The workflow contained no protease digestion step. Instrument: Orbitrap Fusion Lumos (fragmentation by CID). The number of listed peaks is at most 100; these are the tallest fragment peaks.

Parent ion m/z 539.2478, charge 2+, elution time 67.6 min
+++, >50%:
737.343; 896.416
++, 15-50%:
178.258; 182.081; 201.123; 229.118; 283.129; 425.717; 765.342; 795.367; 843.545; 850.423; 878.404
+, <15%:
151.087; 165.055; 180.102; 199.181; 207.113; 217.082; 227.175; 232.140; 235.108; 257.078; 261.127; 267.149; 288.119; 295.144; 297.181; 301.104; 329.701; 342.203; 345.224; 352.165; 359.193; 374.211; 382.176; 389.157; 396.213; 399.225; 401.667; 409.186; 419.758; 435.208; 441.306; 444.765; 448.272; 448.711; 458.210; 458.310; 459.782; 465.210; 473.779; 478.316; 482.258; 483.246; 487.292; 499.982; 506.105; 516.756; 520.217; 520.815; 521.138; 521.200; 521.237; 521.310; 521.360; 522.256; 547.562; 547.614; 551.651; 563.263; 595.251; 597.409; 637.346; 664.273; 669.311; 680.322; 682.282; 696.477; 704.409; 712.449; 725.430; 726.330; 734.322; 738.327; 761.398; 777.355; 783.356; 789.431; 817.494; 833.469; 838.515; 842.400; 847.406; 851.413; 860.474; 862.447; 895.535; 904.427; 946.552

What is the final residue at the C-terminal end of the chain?
Y, tyrosine.

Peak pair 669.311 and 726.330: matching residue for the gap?
The observed gap, 57.019, agrees with the residue mass of glycine (G), 57.021.

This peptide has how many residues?
A total of 10 residues.

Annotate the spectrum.
182.08 y1 +Y
283.13 y2 +T
396.21 y3 +L
483.25 y4 +S
669.31 y6 +EG
726.33 y7 +G
783.36 y8 +G
295.14 b2 +FF
352.17 b3 +G
409.19 b4 +G
595.25 b6 +EG
682.28 b7 +S
795.37 b8 +L
896.42 b9 +T
522.26 y5-H2O
765.34 y8-H2O
520.22 b5-H2O
664.27 b7-H2O
777.36 b8-H2O
878.40 b9-H2O
267.15 a2
359.19 GSLT internal

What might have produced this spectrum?
FFGGEGSLTY (prob. 0.99)
Probable co-eluting peptide: YAFVRPVIL (2+), giving b2 235.11, b3 382.18, y4 441.31, y5 597.41, b5 637.35, y6 696.48, b7 833.47, y7 843.55, b8 946.55